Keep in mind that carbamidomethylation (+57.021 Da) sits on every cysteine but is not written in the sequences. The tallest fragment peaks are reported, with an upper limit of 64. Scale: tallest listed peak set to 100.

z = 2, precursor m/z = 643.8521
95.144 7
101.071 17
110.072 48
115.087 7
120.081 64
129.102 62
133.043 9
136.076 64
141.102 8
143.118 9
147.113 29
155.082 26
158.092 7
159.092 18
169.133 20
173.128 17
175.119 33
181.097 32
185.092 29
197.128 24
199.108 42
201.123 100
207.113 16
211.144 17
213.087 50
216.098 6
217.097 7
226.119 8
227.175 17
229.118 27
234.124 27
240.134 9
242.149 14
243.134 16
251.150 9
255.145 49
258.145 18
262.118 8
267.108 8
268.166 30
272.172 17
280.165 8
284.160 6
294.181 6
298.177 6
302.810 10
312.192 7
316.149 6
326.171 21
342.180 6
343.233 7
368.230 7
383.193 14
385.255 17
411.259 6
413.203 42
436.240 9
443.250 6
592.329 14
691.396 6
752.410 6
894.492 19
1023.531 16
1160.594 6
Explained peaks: y1 +K 147.113 | y4 +TST 436.240 | y6 +GV 592.329 | y7 +V 691.396 | b2 +DP 213.087 | b3 +L 326.171 | b4 +G 383.193 | y1-H2O 129.102 | a2 185.092 | a3 298.177
Best hit: DPLGNVVGVTSTK
P(correct): 0.85
Alternatives: nothing close
Mods: none
Precursor error: +1.4 ppm
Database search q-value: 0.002
Protein: ATP-dependent 6-phosphofructokinase subunit beta (PFK2, P16862)
Protein positions: 132-144
Species: Saccharomyces cerevisiae
Specificity: one end was not made by the enzyme

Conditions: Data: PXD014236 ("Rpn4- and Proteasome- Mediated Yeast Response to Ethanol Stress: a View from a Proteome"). Sample organism: Saccharomyces cerevisiae. Conditions of this sample: medium: YPD. The proteins were cleaved with trypsin. The experiment used Q Exactive HF as its mass spectrometer.